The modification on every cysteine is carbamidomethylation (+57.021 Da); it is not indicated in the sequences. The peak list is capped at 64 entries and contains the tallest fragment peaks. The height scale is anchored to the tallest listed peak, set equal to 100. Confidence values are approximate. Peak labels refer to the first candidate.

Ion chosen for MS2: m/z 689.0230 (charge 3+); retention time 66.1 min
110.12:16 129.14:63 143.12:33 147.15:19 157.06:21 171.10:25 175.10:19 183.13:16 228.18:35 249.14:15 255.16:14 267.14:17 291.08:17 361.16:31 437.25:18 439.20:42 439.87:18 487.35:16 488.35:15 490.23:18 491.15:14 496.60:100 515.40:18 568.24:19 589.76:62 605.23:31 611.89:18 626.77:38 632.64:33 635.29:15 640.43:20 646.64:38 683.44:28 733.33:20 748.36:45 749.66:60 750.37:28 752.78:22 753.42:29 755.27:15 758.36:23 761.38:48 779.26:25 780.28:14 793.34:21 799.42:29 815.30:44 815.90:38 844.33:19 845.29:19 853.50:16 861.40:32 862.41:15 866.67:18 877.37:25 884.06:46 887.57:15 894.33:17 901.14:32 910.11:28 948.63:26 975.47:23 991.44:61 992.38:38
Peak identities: 147.15 y1 | 779.26 y7 | 894.33 y8 | 991.44 y9 | 496.60 y9 2+ | 635.29 b6 | 748.36 b7 | 861.40 b8 | 975.47 b9 | 129.14 y1-H2O | 877.37 y8-NH3 | 780.28 y7 13C | 862.41 b8 13C | 992.38 y9 13C
Potential peptides:
1. NKFSGTILNVPDTSDNSKK - 90%
Theoretical neutral mass: 2064.0487 Da
Explained intensity: 27%
Backbone bonds with an ion: 8 of 18
Organism: Mus musculus
Precursor neutral mass: 2064.047 Da
Residues the ladder does not order: N1-T6, T13-K18

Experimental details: The sample is from Mus musculus. Sample conditions: material: foetal testis; time: embryonic day 16.5; genotype: Spocd1 HA-tagged (Spocd1HA/+); treatment: benzonase; extract: anti-HA immunoprecipitation. The proteins were cleaved with trypsin. Instrument: Orbitrap Fusion Lumos (fragmentation by HCD). Low-resolution MS/MS; allow 0.5 m/z on fragment masses.